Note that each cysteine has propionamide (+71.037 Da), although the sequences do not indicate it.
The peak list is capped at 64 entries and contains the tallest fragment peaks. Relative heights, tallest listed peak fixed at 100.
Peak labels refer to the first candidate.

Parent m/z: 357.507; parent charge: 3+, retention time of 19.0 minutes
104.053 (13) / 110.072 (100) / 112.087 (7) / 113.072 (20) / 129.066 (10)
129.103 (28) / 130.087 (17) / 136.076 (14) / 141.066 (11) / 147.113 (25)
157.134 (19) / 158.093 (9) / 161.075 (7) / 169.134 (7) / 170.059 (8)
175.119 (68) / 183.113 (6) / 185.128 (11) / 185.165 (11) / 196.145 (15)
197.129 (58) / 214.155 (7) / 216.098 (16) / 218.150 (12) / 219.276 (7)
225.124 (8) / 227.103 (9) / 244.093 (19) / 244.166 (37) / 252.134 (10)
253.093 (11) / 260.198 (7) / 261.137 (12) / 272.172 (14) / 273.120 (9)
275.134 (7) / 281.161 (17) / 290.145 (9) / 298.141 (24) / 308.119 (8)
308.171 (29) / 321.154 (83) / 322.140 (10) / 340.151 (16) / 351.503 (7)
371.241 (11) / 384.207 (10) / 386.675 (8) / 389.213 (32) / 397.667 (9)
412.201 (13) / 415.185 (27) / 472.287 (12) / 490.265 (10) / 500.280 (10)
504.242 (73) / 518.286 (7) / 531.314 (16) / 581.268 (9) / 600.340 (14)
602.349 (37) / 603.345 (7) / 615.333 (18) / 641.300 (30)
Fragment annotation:
175.119	y1
290.145	y2
389.213	y3
504.242	y4
641.300	y5
321.154	y5^2+
386.675	y6^2+
415.185	y7^2+
158.093	y1-17
273.120	y2-17
225.124	b2-17
281.161	b3-18
412.201	b4-18
275.134	b5-18^2+
214.155	a2
351.503	precursor-18^3+
253.093	internal HD
104.053	imm. M
110.072	imm. H
112.087	imm. R-17
Candidate peptides: {"QLGMHDVDR": "high"}
Modifications: none | Monoisotopic mass: 1069.4975 Da | Backbone bonds with an ion: 7 of 8 | Observed mass: 1069.499 Da | Cleavage: one end was not made by the enzyme | Stretches of unproven order: Q1-L2

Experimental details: Protein digestion was performed with trypsin. Instrument for these spectra: Q Exactive.